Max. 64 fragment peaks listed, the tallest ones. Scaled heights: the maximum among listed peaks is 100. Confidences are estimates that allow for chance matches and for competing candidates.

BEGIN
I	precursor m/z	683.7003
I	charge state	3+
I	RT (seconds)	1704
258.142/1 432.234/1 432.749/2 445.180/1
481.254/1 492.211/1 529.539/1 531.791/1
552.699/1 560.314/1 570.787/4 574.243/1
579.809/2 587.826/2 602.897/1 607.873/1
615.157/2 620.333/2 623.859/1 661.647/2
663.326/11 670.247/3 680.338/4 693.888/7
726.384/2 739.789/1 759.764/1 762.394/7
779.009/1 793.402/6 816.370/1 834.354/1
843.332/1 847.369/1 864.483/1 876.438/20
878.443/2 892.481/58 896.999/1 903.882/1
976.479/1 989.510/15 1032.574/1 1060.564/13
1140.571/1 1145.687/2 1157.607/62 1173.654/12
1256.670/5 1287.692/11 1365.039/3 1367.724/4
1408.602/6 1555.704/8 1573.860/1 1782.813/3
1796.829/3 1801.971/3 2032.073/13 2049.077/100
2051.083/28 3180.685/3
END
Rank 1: DKEHGLLVPAINVNDSVTK
Confidence: fairly confident, 90%
Mods: none; Elemental formula: C89H149N25O30; Monoisotopic mass: 2048.0902 Da; Precursor mass error: -5.4 ppm; Intensity explained: 74%; From protein: Adenosylhomocysteinase (PDIGIT_LOCUS579, A0A9W4XDB4); Protein positions: 225-243; Neutral mass: 2048.079 Da
Assigned peaks: 258.142 [int KE], 492.211 [b4-H2O], 570.787 [y11-NH3²⁺], 620.333 [y12-NH3²⁺], 663.326 [y6], 680.338 [b6], 693.888 [b13²⁺], 762.394 [y7], 793.402 [b7], 864.483 [a8], 876.438 [y8], 892.481 [b8], 989.510 [y9], 1032.574 [a10], 1060.564 [b10], 1140.571 [y11-NH3], 1157.607 [y11], 1173.654 [b11], 1256.670 [y12], 1287.692 [b12], 2049.077 [parent]

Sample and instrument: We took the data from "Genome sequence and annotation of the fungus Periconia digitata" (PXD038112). Organism of origin: Periconia digitata. Sample conditions: strain: Y3 (CNCM I-4278); material: mycelium. Digestion protease: trypsin. Source instrument: timsTOF Pro.